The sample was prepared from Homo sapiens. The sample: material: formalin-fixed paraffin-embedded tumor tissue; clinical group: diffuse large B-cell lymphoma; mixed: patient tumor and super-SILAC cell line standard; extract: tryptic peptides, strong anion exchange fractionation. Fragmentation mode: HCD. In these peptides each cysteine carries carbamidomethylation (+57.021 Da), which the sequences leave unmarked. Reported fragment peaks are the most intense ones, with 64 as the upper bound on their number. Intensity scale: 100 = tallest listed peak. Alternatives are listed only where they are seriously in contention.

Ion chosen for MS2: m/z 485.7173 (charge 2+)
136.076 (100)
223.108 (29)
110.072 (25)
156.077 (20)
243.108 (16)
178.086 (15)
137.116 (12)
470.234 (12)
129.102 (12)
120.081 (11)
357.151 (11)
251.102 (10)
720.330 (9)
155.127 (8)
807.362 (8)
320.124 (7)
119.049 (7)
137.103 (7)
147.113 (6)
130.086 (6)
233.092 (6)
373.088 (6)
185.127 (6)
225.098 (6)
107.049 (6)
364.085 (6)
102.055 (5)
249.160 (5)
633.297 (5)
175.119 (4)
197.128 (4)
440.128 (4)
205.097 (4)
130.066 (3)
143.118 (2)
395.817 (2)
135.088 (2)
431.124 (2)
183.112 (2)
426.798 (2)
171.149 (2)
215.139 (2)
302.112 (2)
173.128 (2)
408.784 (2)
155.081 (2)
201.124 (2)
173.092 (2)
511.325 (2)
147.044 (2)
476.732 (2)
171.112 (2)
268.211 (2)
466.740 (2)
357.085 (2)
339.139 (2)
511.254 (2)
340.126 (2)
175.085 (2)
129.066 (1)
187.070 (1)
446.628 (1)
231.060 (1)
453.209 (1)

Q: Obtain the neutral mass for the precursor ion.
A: 969.420 Da, found by subtracting 1.00728 from the m/z and multiplying the difference by 2.

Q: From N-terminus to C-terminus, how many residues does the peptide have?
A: A total of 8 residues.

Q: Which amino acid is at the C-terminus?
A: Histidine (H)

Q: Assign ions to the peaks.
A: immonium H (110.072) | immonium Y (136.076) | y1 (156.077) | a2 (223.108) | y2-H2O (225.098) | b2-H2O (233.092) | y2 (243.108) | b2 (251.102) | b3-H2O (320.124) | y3-H2O (339.139) | y3-NH3 (340.126) | y3 (357.151) | y4-NH3 (453.209) | y4 (470.234) | y5 (633.297) | y6 (720.330) | y7 (807.362)

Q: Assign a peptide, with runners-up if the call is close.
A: YSSYLNSH (secure)

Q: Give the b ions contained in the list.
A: b2.